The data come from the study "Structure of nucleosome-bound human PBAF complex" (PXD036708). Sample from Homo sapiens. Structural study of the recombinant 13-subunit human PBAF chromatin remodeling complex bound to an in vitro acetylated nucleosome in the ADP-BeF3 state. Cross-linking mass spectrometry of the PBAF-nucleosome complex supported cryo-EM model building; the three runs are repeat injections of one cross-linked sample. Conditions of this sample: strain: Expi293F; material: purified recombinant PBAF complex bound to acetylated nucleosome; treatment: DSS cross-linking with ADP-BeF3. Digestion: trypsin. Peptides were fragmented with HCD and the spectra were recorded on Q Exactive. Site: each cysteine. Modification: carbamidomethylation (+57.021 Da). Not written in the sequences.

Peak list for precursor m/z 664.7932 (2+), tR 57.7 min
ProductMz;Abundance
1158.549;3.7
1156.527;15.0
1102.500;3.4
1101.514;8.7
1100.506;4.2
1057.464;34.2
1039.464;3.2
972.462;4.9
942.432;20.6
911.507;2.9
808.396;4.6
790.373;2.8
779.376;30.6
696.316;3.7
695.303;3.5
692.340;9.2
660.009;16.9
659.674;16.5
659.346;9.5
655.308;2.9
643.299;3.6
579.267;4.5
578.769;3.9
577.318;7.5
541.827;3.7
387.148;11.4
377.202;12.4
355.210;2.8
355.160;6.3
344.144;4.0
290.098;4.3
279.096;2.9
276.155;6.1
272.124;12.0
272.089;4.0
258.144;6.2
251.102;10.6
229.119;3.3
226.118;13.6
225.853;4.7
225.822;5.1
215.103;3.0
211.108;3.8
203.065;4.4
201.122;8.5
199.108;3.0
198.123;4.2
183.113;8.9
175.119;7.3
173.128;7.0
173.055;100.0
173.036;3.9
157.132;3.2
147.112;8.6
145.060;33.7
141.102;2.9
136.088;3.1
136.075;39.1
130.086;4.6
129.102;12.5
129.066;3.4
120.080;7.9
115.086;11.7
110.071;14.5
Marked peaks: 147.112 is y1 +K, 276.155 is y2 +E, 377.202 is y3 +T, 577.318 is y5 +SL, 692.340 is y6 +D, 779.376 is y7 +S, 942.432 is y8 +Y, 1057.464 is y9 +D, 1156.527 is y10 +V, 578.769 is y10 2+, 173.055 is b1 +[+43.0058]-E, 272.124 is b2 +V, 387.148 is b3 +D, 129.102 is y1-H2O, 130.086 is y1-NH3, 258.144 is y2-H2O, 1039.464 is y9-H2O, 145.060 is a1, 173.128 is int(SL-CO), 183.113 is int(SL-H2O), 201.122 is int(SL), 203.065 is int(SD), 215.103 is int(VD), 251.102 is int(YS), 272.089 is int(SDS-H2O), 279.096 is int(DY), 290.098 is int(SDS), 136.075 is Y immonium, 579.267 is y10 2+ iso1
Proposed peptides:
#1 [+43.0058]-EVDYSDSLTEK (highly likely, 90%)
Share of listed intensity explained: 68%; Cleavages seen: 9 of 10; Organism: Homo sapiens; Precursor neutral mass: 1327.572 Da